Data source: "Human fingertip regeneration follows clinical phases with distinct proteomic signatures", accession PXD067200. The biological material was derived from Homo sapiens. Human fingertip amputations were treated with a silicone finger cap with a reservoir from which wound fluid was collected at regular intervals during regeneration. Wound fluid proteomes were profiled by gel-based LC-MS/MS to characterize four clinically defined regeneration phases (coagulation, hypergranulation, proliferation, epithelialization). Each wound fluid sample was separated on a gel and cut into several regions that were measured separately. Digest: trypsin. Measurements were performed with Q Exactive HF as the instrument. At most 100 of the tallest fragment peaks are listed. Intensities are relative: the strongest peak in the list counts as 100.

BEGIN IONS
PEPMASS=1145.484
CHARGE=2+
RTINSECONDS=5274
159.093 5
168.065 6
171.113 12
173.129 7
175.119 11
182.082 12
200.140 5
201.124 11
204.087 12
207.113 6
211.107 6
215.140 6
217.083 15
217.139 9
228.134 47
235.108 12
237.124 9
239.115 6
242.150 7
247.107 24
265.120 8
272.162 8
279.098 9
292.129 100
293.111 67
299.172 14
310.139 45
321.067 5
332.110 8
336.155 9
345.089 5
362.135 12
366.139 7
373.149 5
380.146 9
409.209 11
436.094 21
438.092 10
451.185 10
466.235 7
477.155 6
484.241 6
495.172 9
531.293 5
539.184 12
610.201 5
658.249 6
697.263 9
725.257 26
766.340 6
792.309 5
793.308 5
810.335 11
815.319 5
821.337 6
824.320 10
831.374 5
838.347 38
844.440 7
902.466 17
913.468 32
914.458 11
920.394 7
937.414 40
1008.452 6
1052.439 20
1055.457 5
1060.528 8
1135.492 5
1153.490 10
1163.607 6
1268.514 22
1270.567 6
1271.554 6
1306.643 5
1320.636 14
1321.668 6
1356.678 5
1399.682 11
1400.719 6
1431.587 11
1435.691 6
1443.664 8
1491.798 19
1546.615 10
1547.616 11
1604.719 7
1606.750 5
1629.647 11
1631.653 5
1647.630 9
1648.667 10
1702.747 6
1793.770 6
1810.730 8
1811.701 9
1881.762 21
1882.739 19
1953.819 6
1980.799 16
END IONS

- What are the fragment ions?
  182.08: y1 +Y, 310.14: y2 +Q, 409.21: y3 +V, 539.18: b5, 725.26: b6 +W, 838.35: b7 +I, 937.41: b8 +V, 1052.44: b9 +D, 1153.49: b10 +T, 1268.51: b11 +D, 1431.59: b12 +Y, 1546.62: b13 +D, 1647.63: b14 +T, 824.32: b14++, 1810.73: b15 +Y, 1881.76: b16 +A, 1980.80: b17 +V, 292.13: y2-H2O, 293.11: y2-NH3, 821.34: b7-NH3, 920.39: b8-NH3, 1135.49: b10-H2O, 1629.65: b14-H2O, 815.32: b14-H2O++, 697.26: a6, 299.17: internal-AVQ, 332.11: internal-DTD, 336.16: internal-TYA, 362.14: internal-TDY-H2O, 380.15: internal-TDY, 451.19: internal-DTYA, 495.17: internal-DTDY, 159.09: immonium W, 1547.62: b13 M+1

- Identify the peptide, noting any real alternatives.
  GNDDHWIVDTDYDTYAVQY
Estimated confidence: 99%